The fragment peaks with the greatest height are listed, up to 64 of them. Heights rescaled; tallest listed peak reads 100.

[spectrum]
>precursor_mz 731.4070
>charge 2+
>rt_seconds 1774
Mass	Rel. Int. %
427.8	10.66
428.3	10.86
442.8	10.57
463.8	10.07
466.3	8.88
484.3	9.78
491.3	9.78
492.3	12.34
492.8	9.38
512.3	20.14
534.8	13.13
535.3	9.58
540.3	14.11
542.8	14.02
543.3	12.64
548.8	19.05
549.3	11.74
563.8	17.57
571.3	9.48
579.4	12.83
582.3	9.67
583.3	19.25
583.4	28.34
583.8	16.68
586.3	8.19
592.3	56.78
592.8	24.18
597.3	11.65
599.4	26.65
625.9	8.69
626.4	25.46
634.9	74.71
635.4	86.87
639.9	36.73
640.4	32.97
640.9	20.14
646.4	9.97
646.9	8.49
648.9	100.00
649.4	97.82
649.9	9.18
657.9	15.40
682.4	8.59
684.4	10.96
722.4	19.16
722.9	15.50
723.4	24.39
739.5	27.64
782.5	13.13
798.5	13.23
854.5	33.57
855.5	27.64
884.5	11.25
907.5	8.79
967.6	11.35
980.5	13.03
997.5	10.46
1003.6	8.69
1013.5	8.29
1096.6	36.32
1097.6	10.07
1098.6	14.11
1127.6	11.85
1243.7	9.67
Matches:
1. VAQGRVKDLESLF (prob. 98%)
Mods: none
Elemental formula: C65H108N18O20
Calculated monoisotopic mass: 1460.7987 Da
Mass error: +0.5 ppm
Bond coverage: 9 of 12
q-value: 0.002
Protein match: Lamin-B2 (LMNB2, Q03252)
Location: 144-156
Organism: Homo sapiens
Observed mass: 1460.799 Da
Ions assigned:
b12²⁺	648.9
b11²⁺	592.3
b10	1096.6
b8	854.5
b7	739.5
y6	723.4
b5	512.3
b9	967.6
b10 13C	1097.6
y11²⁺	646.4
a5	484.3
y10²⁺	582.3

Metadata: Organism of origin: Homo sapiens. Experimental condition: material: neural retina; clinical group: healthy (no visual impairment). Proteins were proteolysed with chymotrypsin. Mass spectrometer: timsTOF Pro 2. Expect fragment mass errors of up to 0.5 m/z.